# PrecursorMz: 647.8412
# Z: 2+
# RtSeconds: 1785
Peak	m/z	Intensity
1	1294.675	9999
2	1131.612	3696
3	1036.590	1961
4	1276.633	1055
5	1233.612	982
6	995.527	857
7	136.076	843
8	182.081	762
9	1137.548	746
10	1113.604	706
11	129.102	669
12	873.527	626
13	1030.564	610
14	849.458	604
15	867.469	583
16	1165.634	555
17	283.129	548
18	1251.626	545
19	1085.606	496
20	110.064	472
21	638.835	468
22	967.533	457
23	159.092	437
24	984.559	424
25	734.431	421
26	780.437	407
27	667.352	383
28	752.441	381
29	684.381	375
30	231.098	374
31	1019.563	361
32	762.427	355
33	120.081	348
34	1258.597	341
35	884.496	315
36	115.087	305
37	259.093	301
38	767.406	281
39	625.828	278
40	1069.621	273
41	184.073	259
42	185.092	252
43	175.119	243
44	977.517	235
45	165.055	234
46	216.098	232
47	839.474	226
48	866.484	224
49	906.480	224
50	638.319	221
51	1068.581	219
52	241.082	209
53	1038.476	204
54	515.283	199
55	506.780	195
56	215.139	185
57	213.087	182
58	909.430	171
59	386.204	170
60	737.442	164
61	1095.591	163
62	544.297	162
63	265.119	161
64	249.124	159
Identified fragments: 182.081 -> y1 | 283.129 -> y2 | 767.406 -> y6 | 1036.590 -> y8 | 1165.634 -> y9 | 259.093 -> b2 | 684.381 -> b5 | 884.496 -> b7 | 506.780 -> b8²⁺ | 1113.604 -> b9 | 265.119 -> y2-H2O | 906.480 -> y7-NH3 | 1019.563 -> y8-NH3 | 241.082 -> b2-H2O | 667.352 -> b5-NH3 | 780.437 -> b6-NH3 | 866.484 -> b7-H2O | 867.469 -> b7-NH3 | 995.527 -> b8-NH3 | 1095.591 -> b9-H2O | 231.098 -> a2 | 1085.606 -> a9 | 638.835 -> prec-H2O²⁺ | 1294.675 -> prec | 136.076 -> Y immonium
Assignment: EEIRRISQTY
Certainty: firm, 99%
Modified residues: none; Calculated mass: 1293.6677 Da; Share of listed intensity explained: 55%; Bonds covered: 7 of 9; Taxon: Homo sapiens; Observed mass: 1293.668 Da; Order not fixed by the main ion series: I3-R4, I6-S7

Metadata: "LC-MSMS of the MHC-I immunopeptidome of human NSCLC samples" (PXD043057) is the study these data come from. Taxon: Homo sapiens. Sample details: material: lung tumor tissue; clinical group: non-small cell lung carcinoma; extract: MHC class I immunoprecipitation (W6/32), eluted peptides. Sample preparation did not include digestion with a protease. Note that the instrument was orbitrap.